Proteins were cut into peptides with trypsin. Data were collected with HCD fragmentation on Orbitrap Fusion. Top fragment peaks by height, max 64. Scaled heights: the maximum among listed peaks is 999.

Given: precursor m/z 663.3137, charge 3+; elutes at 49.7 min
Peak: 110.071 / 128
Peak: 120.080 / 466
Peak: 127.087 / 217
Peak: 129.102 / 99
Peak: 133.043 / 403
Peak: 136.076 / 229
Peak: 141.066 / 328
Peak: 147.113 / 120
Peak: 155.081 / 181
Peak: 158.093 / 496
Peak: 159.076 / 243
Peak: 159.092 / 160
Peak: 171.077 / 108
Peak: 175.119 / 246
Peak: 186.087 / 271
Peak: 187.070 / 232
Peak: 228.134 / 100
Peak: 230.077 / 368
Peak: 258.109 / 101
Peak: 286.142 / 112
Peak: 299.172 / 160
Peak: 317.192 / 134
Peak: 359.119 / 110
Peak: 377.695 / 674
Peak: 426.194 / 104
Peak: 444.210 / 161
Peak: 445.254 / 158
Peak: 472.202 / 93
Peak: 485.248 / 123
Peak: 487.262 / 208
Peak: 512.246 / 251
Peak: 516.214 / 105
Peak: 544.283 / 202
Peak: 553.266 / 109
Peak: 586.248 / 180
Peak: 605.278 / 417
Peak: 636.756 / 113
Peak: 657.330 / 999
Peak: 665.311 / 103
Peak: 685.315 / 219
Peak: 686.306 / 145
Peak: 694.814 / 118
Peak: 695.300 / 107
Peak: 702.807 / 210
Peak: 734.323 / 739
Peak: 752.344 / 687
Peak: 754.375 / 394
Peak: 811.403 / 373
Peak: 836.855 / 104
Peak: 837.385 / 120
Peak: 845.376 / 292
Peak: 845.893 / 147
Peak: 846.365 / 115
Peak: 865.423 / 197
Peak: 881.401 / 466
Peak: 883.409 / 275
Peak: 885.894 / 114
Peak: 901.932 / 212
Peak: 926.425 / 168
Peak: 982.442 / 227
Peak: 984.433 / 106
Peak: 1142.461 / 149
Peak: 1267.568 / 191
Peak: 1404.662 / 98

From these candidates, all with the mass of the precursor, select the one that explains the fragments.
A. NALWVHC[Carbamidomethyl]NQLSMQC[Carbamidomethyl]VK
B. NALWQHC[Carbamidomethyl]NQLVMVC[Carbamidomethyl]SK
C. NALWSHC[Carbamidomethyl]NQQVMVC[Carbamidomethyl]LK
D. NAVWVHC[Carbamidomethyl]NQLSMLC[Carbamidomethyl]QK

A fits best.

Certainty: 0.99
Peak assignments: 734.323 (y6-H2O) | 752.344 (y6) | 158.093 (a2) | 881.401 (b7) | 133.043 (Imm-C(cam)) | 845.376 (y13++) | 186.087 (b2) | 901.932 (y14++) | 702.807 (y11++) | 865.423 (y7) | 1267.568 (y10) | 159.092 (Imm-W) | 299.172 (b3) | 110.071 (Imm-H) | 485.248 (b4) | 147.113 (y1) | 665.311 (y5) | 129.102 (y1-H2O)